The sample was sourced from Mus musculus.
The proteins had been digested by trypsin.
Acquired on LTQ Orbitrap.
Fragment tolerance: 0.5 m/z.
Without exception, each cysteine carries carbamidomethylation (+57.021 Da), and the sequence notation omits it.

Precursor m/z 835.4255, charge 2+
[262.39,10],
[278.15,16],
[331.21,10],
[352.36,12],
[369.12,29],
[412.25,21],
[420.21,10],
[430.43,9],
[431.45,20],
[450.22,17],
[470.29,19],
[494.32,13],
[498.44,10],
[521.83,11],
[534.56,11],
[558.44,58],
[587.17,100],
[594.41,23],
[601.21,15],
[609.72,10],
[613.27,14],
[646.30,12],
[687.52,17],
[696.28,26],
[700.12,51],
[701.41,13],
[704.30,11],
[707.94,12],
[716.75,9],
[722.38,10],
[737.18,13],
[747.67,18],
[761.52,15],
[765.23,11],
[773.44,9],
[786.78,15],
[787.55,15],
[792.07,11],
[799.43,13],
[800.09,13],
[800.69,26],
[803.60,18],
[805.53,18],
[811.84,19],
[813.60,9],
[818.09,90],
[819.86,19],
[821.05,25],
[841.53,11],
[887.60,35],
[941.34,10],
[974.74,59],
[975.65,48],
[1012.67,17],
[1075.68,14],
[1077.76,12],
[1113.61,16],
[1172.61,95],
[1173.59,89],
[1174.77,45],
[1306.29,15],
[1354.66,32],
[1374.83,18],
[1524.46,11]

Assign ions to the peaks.
| m/z | ion |
|---|---|
| 587.17 | y11 2+ |
| 1172.61 | y11 |
| 974.74 | y9 |
| 558.44 | y5 |
| 700.12 | y13 2+ |
| 887.60 | y8 |
| 369.12 | b3 |
| 696.28 | b6 |
| 412.25 | y4-H2O |
| 470.29 | a4 |
| 687.52 | y6 |
| 1075.68 | y10 |
| 765.23 | b7-H2O |
| 430.43 | y4 |

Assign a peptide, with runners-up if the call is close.
[-17.0265]-QCPEPTSTVEKLGLK (firm, 99%)